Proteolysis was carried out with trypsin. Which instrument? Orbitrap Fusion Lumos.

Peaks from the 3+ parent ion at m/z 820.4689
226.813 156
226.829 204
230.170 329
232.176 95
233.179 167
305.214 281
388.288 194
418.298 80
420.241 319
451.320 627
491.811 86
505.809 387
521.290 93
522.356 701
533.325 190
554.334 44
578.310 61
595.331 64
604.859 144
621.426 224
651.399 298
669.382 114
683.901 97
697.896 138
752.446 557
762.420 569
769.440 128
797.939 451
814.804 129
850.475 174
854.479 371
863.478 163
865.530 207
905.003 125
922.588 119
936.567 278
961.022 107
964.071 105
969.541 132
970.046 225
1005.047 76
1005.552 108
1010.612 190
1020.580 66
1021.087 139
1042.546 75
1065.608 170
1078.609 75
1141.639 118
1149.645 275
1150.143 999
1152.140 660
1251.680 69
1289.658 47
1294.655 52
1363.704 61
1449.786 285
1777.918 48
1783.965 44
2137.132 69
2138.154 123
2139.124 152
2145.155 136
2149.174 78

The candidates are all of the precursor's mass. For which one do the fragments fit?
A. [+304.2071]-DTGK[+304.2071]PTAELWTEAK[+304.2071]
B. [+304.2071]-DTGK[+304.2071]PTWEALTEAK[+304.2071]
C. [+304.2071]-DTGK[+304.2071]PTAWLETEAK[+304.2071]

B.

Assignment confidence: 99%
What each peak is:
* 305.214 = cleaved tag
* 420.241 = b1
* 451.320 = y1
* 505.809 = b4(2+)
* 521.290 = b2
* 522.356 = y2
* 554.334 = b5(2+)
* 578.310 = b3
* 604.859 = b6(2+)
* 651.399 = y3
* 697.896 = b7(2+)
* 752.446 = y4
* 762.420 = b8(2+)
* 797.939 = b9(2+)
* 854.479 = b10(2+)
* 865.530 = y5
* 905.003 = b11(2+)
* 936.567 = y6
* 1005.047 = b13(2+)
* 1005.552 = b13(2+) iso1
* 1010.612 = b4
* 1020.580 = y13(2+)
* 1021.087 = y13(2+) iso1
* 1065.608 = y7
* 1251.680 = y8
* 1449.786 = y10